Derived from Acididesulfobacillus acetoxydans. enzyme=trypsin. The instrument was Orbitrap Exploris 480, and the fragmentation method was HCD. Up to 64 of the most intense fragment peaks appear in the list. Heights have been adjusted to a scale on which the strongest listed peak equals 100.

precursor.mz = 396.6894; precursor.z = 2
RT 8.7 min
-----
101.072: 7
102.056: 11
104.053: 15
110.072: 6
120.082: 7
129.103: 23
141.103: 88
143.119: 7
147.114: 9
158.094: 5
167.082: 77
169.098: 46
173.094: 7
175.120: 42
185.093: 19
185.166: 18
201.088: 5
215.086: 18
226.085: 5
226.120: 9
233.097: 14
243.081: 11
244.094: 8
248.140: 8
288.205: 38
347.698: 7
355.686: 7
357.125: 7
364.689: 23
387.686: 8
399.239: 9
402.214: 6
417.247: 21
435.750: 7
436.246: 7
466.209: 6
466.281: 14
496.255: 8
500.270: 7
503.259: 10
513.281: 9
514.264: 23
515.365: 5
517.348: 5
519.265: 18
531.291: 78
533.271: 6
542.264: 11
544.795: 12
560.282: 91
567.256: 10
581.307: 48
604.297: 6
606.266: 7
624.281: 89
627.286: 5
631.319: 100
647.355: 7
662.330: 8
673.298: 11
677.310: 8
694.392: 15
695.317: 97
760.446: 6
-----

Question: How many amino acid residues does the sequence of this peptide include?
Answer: Peptide length = 8 residues.

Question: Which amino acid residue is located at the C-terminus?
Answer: It is arginine (R).

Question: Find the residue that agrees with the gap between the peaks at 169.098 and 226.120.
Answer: Between the peaks lies a gap of 57.022, matching glycine (G), for which the residue mass is 57.021.

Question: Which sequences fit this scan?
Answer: PAGTGM(ox)SR
Estimated probability: 0.99

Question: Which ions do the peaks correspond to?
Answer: 104.053 [imm M], 141.103 [a2], 158.094 [y1-NH3], 169.098 [b2], 175.120 [y1], 226.120 [b3], 364.689 [p-CH4SO^2+], 387.686 [p-H2O^2+], 402.214 [y4-CH4SO], 466.209 [y4], 503.259 [y5-CH4SO], 560.282 [y6-CH4SO], 567.256 [y5], 606.266 [y6-H2O], 624.281 [y6], 631.319 [y7-CH4SO], 677.310 [y7-H2O], 695.317 [y7]

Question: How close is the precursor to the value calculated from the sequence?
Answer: Error +5.9 ppm vs. calculated m/z 396.6871.

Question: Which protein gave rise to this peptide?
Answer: DNA-directed RNA polymerase subunit beta' (rpoC, A0A8S0WLQ8), residues 1137 to 1144.